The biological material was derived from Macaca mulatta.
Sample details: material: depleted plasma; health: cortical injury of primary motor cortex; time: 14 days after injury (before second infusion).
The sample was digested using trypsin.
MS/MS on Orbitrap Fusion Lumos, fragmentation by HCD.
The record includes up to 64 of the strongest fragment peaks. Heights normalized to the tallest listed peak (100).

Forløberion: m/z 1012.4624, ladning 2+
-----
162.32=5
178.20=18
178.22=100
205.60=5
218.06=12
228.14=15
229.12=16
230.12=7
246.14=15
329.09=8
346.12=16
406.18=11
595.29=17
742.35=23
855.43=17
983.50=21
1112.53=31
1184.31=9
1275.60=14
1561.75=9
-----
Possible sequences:
- TQLHDFLQEYGTQGC(cam)QV (0.99)
Modified residues: carbamidomethylation on C15
Chemical formula: C87H130N24O30S
Monoisotopic mass: 2022.9105 Da
Intensity explained: 61%
Protein match: Uncharacterized protein (LOC723314, H9H2P7)
Protein positions: 1562-1578
Protein's organism: Macaca mulatta
Precursor neutral mass: 2022.910 Da
Termini: one end was not made by the enzyme
Peaks accounted for: 246.14 y2 +QV, 406.18 y3 +C(cam), 230.12 b2 +TQ, 595.29 b5 +LHD, 742.35 b6 +F, 855.43 b7 +L, 983.50 b8 +Q, 1112.53 b9 +E, 1275.60 b10 +Y, 1561.75 b13 +GTQ, 228.14 y2-H2O, 229.12 y2-NH3, 218.06 int GC(cam), 346.12 int QGC(cam)